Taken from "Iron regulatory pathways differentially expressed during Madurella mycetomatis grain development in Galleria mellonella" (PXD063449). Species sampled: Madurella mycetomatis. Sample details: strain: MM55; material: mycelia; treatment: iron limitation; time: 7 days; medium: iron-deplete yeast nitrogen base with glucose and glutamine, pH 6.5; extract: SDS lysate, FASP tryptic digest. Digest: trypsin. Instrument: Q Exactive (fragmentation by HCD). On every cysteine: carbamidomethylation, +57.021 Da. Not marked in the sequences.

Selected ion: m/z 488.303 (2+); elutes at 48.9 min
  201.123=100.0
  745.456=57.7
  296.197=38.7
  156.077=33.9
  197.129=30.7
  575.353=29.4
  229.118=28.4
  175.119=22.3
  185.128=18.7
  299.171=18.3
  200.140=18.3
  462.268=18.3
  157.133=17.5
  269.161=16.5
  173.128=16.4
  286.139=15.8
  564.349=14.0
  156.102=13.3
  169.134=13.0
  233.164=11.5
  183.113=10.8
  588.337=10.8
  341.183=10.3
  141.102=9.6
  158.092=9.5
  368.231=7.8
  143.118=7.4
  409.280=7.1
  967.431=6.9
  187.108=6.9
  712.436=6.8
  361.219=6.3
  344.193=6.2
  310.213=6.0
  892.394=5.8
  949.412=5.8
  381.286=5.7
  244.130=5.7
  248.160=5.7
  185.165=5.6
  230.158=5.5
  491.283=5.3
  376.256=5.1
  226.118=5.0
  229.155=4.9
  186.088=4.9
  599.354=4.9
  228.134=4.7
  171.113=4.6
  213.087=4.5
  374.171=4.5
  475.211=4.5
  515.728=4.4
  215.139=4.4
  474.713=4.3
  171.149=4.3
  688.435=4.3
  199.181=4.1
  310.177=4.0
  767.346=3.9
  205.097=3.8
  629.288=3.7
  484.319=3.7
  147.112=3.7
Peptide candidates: {"LANLPVVIH": "secure"}
Mods: none; Elemental formula: C46H78N12O11; Calculated monoisotopic mass: 974.5913 Da; Bond coverage: 6 of 8; Species: Madurella mycetomatis; Neutral mass: 974.591 Da; Cleavage: one end was not made by the enzyme
Assignments:
  201.123=100.0 [?]
  745.456=57.7 [?]
  296.197=38.7 [?]
  156.077=33.9 [y1]
  197.129=30.7 [?]
  575.353=29.4 [?]
  229.118=28.4 [?]
  175.119=22.3 [?]
  185.128=18.7 [b2]
  299.171=18.3 [b3]
  200.140=18.3 [?]
  462.268=18.3 [?]
  157.133=17.5 [a2]
  269.161=16.5 [y2]
  173.128=16.4 [?]
  286.139=15.8 [?]
  564.349=14.0 [y5]
  156.102=13.3 [?]
  169.134=13.0 [?]
  233.164=11.5 [?]
  183.113=10.8 [?]
  588.337=10.8 [?]
  341.183=10.3 [?]
  141.102=9.6 [?]
  158.092=9.5 [?]
  368.231=7.8 [y3]
  143.118=7.4 [?]
  409.280=7.1 [?]
  967.431=6.9 [?]
  187.108=6.9 [?]
  712.436=6.8 [?]
  361.219=6.3 [?]
  344.193=6.2 [?]
  310.213=6.0 [?]
  892.394=5.8 [?]
  949.412=5.8 [?]
  381.286=5.7 [?]
  244.130=5.7 [?]
  248.160=5.7 [?]
  185.165=5.6 [?]
  230.158=5.5 [?]
  491.283=5.3 [?]
  376.256=5.1 [?]
  226.118=5.0 [?]
  229.155=4.9 [?]
  186.088=4.9 [?]
  599.354=4.9 [?]
  228.134=4.7 [?]
  171.113=4.6 [?]
  213.087=4.5 [?]
  374.171=4.5 [?]
  475.211=4.5 [?]
  515.728=4.4 [?]
  215.139=4.4 [?]
  474.713=4.3 [?]
  171.149=4.3 [?]
  688.435=4.3 [?]
  199.181=4.1 [?]
  310.177=4.0 [?]
  767.346=3.9 [?]
  205.097=3.8 [?]
  629.288=3.7 [?]
  484.319=3.7 [?]
  147.112=3.7 [?]